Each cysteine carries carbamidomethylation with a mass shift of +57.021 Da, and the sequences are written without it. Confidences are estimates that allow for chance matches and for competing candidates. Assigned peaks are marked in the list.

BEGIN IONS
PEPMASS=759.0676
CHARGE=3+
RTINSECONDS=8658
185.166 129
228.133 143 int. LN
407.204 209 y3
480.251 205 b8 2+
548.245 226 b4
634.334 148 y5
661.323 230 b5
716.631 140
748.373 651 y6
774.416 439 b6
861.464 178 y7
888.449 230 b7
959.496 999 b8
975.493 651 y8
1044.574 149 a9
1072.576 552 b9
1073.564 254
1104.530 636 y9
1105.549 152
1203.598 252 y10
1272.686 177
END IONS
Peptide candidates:
* REFDLLNALVENINQVMTR [firm, 99%]
Elemental formula: C98H163N29O31S
Bond coverage: 12 of 18
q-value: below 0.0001
Neutral mass: 2274.181 Da

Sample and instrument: Sample source (organism): Streptococcus mutans serotype C. Conditions of this sample: material: cytoplasmic membrane; medium: Terleckyj defined medium; genotype: srtA deletion. Protein cleavage by trypsin. The instrument used was Q Exactive HF.